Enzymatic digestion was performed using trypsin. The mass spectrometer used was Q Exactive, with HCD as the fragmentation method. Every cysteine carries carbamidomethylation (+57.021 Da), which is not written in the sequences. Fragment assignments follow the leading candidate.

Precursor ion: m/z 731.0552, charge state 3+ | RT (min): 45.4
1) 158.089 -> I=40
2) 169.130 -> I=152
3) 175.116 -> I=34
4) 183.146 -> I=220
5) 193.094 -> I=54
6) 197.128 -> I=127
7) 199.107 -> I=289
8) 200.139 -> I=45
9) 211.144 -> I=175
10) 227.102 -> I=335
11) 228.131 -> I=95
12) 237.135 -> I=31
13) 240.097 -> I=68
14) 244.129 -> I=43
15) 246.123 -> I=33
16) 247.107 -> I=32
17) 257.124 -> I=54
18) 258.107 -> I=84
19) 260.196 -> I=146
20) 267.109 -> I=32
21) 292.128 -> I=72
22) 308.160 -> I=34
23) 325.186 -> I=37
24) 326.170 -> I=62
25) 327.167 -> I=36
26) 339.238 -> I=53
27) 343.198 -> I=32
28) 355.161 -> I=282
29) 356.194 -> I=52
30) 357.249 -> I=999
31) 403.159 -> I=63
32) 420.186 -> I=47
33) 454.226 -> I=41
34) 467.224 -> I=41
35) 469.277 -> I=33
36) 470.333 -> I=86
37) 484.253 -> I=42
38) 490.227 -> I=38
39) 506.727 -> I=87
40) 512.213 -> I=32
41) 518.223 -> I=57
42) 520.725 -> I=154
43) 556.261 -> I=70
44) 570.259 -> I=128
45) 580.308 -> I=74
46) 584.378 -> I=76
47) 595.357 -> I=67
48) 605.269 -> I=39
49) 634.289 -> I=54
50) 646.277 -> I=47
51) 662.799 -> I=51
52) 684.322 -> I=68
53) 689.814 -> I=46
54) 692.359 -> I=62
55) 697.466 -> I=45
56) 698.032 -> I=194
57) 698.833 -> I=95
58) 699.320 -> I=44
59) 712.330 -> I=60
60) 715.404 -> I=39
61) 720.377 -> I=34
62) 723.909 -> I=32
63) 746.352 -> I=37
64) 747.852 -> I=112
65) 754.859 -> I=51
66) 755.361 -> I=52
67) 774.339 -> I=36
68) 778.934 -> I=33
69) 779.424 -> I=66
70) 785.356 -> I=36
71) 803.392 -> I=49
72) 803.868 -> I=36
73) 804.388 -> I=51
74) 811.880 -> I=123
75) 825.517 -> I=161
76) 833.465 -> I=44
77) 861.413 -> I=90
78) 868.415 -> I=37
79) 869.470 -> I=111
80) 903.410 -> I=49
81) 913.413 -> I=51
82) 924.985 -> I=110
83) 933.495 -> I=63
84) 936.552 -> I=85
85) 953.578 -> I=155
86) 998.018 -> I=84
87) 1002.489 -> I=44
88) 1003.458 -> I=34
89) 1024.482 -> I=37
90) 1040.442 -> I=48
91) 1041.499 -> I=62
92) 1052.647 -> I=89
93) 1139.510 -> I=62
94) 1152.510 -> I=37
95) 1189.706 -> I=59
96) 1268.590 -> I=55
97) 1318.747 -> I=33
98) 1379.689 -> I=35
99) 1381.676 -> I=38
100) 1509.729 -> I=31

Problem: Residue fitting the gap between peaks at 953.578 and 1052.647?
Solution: For a gap of 99.069, the match is valine (V), with residue mass 99.068.

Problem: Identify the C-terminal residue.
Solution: Lysine [K].

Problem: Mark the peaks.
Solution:
m/z 357.25: y3
m/z 227.10: int. PE
m/z 199.11: int. PE-CO
m/z 355.16: int. PEQ
m/z 698.03: y18+++
m/z 211.14: int. IP
m/z 825.52: y8
m/z 953.58: y9
m/z 260.20: y2
m/z 570.26: b9++
m/z 197.13: b2
m/z 747.85: b13++
m/z 869.47: y15++
m/z 924.99: y16-NH3++
m/z 861.41: b15++
m/z 1052.65: y10
m/z 470.33: y4
m/z 936.55: y9-NH3
m/z 258.11: int. EQ
m/z 998.02: y17++
m/z 584.38: y5
m/z 292.13: int. QY
m/z 240.10: int. EQ-H2O
m/z 595.36: y11++
m/z 779.42: y14-NH3++
m/z 933.50: y16++
m/z 1139.51: b9
m/z 326.17: b3
m/z 712.33: b12++
m/z 1189.71: y11
m/z 518.22: int. PEQY
m/z 257.12: int. QQ
m/z 339.24: y3-H2O
m/z 356.19: int. VQGA
m/z 804.39: b14++
m/z 420.19: int. QYQ
m/z 697.47: y6
m/z 454.23: b4
m/z 325.19: int. NIP
m/z 774.34: int. PEQYQQ
m/z 308.16: b3-H2O
m/z 778.93: y14-H2O++
m/z 1318.75: y12
m/z 723.91: y13++
m/z 267.11: int. EH
m/z 237.14: int. HV

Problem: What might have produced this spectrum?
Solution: VPEQYQQEHVQGAINIPLK
Conf.: 0.99